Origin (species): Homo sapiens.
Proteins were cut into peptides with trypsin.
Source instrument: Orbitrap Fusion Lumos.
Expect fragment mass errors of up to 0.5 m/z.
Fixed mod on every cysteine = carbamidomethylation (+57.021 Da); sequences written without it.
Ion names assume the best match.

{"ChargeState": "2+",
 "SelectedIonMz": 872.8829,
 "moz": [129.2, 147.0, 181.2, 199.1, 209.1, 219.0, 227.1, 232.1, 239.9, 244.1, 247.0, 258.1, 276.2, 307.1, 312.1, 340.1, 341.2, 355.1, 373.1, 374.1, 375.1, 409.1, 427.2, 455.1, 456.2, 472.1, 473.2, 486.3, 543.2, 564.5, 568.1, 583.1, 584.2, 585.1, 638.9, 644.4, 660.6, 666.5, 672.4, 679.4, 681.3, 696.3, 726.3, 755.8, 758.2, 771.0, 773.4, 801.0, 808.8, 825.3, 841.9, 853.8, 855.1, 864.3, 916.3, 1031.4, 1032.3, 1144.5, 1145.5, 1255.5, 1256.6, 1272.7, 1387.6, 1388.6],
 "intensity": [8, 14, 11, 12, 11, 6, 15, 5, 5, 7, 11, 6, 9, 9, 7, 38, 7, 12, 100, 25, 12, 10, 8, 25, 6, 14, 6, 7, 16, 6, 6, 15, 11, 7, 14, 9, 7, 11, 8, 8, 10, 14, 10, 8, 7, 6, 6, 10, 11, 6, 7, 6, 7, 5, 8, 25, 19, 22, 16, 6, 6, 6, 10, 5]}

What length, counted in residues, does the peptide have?
It contains 15 residues.

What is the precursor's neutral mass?
In daltons, 1743.751, from (m/z − 1.00728) × 2.

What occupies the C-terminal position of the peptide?
K, lysine.

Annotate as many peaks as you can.
129.2,y1-H2O
147.0,y1
199.1,a2
209.1,b2-H2O
227.1,b2
258.1,y2-H2O
276.2,y2
340.1,b3-H2O
355.1,y3-H2O
373.1,y3
374.1,y3+i
455.1,b4-H2O
456.2,b4-H2O+i
486.3,y4
543.2,y5
583.1,b5-H2O
672.4,y6
696.3,b6-H2O
808.8,y14^2
916.3,y8
1031.4,y9
1032.3,y9+i
1144.5,y10
1145.5,y10+i
1255.5,y11-NH3
1272.7,y11
1387.6,y12
1388.6,y12+i

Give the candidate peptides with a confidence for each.
EPMDQLDDEEGLPEK
Estimated confidence: almost certain

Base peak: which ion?
m/z: 373.1 | Ion: y3 | Description: the last 3 residues (PEK), charge 1+

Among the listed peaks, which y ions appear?
y1, y2, y3, y4, y5, y6, y8, y9, y10, y11, y12 and y14.

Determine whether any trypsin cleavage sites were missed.
None present.